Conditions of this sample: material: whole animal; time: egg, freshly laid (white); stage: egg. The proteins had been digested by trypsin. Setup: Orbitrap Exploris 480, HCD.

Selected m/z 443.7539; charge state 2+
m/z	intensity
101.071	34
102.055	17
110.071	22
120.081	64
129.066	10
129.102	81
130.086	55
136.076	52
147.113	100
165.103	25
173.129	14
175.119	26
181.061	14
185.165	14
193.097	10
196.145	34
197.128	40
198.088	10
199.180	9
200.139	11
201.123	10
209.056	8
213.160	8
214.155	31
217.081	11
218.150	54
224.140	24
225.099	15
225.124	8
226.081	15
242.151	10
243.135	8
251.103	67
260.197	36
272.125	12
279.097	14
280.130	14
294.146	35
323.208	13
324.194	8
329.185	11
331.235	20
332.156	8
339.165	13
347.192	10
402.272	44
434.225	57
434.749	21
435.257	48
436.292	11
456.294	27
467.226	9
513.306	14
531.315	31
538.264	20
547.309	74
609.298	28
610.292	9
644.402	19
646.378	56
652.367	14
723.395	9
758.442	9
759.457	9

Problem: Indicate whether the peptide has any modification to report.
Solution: None.

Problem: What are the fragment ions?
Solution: 147.113 -> y1 +K, 260.197 -> y2 +L, 331.235 -> y3 +A, 402.272 -> y4 +A, 531.315 -> y5 +E, 644.402 -> y6 +L, 758.442 -> y7 +N, 129.102 -> y1-H2O, 130.086 -> y1-NH3, 513.306 -> y5-H2O, 225.099 -> b2-H2O, 226.081 -> b2-NH3, 339.165 -> b3-NH3, 467.226 -> b4-H2O, 538.264 -> b5-H2O, 609.298 -> b6-H2O, 101.071 -> a1, 434.749 -> parent-H2O 2+, 272.125 -> EAA internal, 102.055 -> Imm-E

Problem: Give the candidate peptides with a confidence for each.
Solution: QNLEAALK
Confidence: 0.99